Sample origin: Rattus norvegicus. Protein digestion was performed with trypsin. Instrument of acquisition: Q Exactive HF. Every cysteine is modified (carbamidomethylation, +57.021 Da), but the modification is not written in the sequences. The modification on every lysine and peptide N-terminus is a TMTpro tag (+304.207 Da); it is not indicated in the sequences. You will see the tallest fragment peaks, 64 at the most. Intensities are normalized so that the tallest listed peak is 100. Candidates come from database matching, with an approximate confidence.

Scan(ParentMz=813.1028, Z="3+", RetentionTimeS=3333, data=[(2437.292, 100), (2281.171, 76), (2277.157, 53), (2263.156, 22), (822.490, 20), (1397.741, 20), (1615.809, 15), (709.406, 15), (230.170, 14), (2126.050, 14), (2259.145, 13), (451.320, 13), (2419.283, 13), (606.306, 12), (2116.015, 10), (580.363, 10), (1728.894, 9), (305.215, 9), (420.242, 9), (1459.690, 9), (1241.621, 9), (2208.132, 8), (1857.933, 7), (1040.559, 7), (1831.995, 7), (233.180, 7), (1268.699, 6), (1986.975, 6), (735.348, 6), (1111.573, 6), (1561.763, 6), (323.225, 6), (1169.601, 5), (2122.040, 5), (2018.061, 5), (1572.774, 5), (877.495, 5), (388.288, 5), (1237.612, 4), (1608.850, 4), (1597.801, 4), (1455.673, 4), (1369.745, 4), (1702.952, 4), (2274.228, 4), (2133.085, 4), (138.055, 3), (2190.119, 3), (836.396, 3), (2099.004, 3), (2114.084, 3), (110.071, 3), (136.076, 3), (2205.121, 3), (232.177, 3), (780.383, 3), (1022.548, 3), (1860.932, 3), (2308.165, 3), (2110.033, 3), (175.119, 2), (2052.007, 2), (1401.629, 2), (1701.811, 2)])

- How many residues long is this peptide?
  Residues: 12.

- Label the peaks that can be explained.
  {"451.32": "y1", "580.36": "y2", "709.41": "y3", "822.49": "y4", "1040.56": "y5", "1169.60": "y6", "1702.95": "y8", "1832.00": "y9", "2018.06": "y11", "420.24": "b1", "606.31": "b3", "735.35": "b4", "836.40": "b5", "1268.70": "b6", "1397.74": "b7", "1615.81": "b8", "1728.89": "b9", "1857.93": "b10", "1986.98": "b11", "1022.55": "y5-H2O", "1597.80": "b8-H2O", "1369.75": "a7", "2437.29": "precursor", "305.22": "tag ion"}

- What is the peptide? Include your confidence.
  DADETKEW[+31.9898]IEEK [good, 90%]

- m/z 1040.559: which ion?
  The ion y5 accounts for m/z 1040.559: the last 5 residues (WIEEK), charge 1+.

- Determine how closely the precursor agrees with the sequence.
  Referenced to the computed m/z of 813.1020, the error is +1.0 ppm.